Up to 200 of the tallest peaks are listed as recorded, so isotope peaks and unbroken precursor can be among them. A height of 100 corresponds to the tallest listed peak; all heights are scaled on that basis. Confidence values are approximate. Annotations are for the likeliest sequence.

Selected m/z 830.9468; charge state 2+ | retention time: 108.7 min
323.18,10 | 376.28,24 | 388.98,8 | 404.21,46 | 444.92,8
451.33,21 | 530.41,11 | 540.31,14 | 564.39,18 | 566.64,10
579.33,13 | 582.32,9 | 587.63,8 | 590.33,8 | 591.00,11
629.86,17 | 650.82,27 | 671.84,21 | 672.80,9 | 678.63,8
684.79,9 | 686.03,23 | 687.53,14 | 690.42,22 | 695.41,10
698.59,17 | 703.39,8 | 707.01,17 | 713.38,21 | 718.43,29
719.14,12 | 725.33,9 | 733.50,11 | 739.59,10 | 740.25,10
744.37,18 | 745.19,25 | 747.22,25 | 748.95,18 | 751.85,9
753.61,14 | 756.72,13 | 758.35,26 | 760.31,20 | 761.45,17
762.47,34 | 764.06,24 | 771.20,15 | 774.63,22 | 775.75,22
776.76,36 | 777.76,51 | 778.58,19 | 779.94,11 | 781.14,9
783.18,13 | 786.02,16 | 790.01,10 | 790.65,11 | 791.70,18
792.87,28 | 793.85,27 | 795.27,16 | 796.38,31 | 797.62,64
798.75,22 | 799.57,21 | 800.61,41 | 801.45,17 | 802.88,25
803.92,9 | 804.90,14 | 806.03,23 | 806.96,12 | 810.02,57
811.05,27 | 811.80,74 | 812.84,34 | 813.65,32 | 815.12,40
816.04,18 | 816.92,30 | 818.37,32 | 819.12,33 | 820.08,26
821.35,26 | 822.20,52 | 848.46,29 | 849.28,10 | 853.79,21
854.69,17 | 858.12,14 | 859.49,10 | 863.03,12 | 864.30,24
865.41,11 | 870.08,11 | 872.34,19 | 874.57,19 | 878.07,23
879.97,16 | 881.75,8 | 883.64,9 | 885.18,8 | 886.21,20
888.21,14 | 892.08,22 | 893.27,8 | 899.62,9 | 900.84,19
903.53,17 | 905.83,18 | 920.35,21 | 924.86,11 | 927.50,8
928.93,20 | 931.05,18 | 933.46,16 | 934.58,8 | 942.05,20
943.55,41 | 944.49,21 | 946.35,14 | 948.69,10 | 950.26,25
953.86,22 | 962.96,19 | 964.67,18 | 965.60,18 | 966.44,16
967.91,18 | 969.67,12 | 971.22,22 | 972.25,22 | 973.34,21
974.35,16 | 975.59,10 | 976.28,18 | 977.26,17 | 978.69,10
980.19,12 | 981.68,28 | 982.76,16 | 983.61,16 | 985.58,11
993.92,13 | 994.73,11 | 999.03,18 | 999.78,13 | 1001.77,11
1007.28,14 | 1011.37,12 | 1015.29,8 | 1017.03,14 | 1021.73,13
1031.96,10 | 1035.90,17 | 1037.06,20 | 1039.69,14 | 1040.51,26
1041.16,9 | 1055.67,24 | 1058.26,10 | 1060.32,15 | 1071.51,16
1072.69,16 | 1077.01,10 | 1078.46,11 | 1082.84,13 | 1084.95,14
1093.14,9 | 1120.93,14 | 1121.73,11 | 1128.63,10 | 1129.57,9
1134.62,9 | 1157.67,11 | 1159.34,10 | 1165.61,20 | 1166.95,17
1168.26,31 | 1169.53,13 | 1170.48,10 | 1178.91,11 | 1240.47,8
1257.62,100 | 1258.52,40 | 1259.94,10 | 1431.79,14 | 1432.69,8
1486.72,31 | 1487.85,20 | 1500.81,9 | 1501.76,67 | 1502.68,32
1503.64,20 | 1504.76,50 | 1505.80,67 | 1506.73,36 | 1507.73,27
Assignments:
y10 1257.62
parent-18^2+ 822.20
b1 404.21
y8 943.55
b10 1486.72
b3 718.43
y6 or b4-17 758.35
a1 376.28
a3 690.42
y8 iso1 944.49
b10 iso1 1487.85
b5 903.53
y9 1071.51
y4 540.31
b2 590.33
Interpretation: (tmtpro)-VWQGQAFHLDR (90%)
Modifications: a TMTpro tag on the N-terminus
Molecular formula: C70[13C]7H114N20[15N]2O19
Theoretical neutral mass: 1659.8806 Da
Mass error: -0.9 ppm
Matched intensity: 12%
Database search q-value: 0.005
Neutral mass: 1659.879 Da
Order not fixed by the main ion series: G4-Q5, A6-F7, H8-D10

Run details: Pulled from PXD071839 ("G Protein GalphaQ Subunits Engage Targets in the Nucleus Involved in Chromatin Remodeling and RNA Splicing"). The specimen is from Homo sapiens. Experimental condition: strain: HEK293A; material: cells; extract: streptavidin pulldown of biotinylated proteins; multiplexed conditions: Galphaq(Q209L)-TurboID, Galphaq(wild type)-TurboID, TurboID-CaaX control. Cleaved with trypsin. Fragmentation was carried out by CID, with Orbitrap Fusion as the instrument. The fragment scans are low resolution (about ±0.5 m/z).